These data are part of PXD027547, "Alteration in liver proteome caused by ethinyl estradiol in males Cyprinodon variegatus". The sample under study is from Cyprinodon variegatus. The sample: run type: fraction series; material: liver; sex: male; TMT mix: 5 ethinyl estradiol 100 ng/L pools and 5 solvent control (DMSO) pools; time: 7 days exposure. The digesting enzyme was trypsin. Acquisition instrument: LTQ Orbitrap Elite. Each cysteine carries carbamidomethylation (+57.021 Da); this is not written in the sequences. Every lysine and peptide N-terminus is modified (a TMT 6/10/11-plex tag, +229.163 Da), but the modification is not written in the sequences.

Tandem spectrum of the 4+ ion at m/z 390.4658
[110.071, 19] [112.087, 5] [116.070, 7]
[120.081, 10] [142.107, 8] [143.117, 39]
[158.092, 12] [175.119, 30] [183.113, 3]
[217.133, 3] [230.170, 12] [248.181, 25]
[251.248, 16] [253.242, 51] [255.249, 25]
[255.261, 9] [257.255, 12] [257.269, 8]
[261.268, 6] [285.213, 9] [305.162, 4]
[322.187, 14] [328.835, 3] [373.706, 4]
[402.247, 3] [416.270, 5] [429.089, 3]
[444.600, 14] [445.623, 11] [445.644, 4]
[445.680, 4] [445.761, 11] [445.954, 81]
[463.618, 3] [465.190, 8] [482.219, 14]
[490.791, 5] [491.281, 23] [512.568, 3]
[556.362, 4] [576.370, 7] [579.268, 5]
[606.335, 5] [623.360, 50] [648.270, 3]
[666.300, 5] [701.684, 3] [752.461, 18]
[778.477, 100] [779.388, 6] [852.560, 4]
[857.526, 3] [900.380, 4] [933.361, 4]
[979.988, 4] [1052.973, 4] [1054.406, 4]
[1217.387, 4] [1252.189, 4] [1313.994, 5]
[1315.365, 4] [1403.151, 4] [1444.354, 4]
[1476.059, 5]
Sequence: NLSVHLSPCFR (0.99)
Calculated monoisotopic mass: 1557.8289 Da
Precursor mass error: +3.3 ppm
Backbone bonds with an ion: 6 of 10
From protein: Small ribosomal subunit protein uS17 (A0A3Q2CZ94)
Residues: 111-121
Protein's organism: Cyprinodon variegatus
Peaks accounted for:
[110.071, 19] [H immonium] [112.087, 5] [R-NH3 immonium] [116.070, 7] [?]
[120.081, 10] [F immonium] [142.107, 8] [?] [143.117, 39] [?]
[158.092, 12] [y1-NH3] [175.119, 30] [y1] [183.113, 3] [?]
[217.133, 3] [?] [230.170, 12] [cleaved tag] [248.181, 25] [?]
[251.248, 16] [?] [253.242, 51] [?] [255.249, 25] [?]
[255.261, 9] [?] [257.255, 12] [?] [257.269, 8] [?]
[261.268, 6] [?] [285.213, 9] [?] [305.162, 4] [y2-NH3]
[322.187, 14] [y2] [328.835, 3] [?] [373.706, 4] [?]
[402.247, 3] [?] [416.270, 5] [?] [429.089, 3] [?]
[444.600, 14] [?] [445.623, 11] [?] [445.644, 4] [?]
[445.680, 4] [?] [445.761, 11] [?] [445.954, 81] [?]
[463.618, 3] [?] [465.190, 8] [y3-NH3] [482.219, 14] [y3]
[490.791, 5] [b7²⁺] [491.281, 23] [?] [512.568, 3] [?]
[556.362, 4] [?] [576.370, 7] [?] [579.268, 5] [y4]
[606.335, 5] [?] [623.360, 50] [?] [648.270, 3] [?]
[666.300, 5] [y5] [701.684, 3] [?] [752.461, 18] [?]
[778.477, 100] [?] [779.388, 6] [y6] [852.560, 4] [?]
[857.526, 3] [?] [900.380, 4] [?] [933.361, 4] [?]
[979.988, 4] [?] [1052.973, 4] [?] [1054.406, 4] [?]
[1217.387, 4] [?] [1252.189, 4] [?] [1313.994, 5] [?]
[1315.365, 4] [?] [1403.151, 4] [?] [1444.354, 4] [?]
[1476.059, 5] [?]